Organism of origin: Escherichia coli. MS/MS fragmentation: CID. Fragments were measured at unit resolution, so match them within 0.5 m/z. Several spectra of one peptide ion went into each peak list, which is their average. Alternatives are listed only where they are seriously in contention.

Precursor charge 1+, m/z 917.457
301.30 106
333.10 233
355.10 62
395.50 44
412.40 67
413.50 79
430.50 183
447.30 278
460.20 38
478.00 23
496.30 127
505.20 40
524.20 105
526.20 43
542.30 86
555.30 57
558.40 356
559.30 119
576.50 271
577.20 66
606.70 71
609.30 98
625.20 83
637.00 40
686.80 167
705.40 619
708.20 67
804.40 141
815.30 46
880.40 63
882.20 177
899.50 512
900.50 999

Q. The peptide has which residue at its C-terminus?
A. Lysine, K.

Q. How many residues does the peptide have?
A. The peptide has 8 residues.

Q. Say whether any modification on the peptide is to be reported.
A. The answer is no.

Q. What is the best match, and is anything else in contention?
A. IVEENGEK [99%]

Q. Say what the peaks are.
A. 333.10 (y3), 447.30 (y4), 558.40 (y5-H2O), 559.30 (y5-H2O iso1), 705.40 (y6), 804.40 (y7), 899.50 (p-H2O), 900.50 (p-NH3)

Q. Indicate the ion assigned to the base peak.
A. The ion observed at m/z 900.50 is p-NH3. It represents the whole peptide after loss of ammonia.

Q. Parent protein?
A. GMP reductase (guaC, P60560), residues 255 to 262.

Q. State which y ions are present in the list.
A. y3, y4, y6 and y7.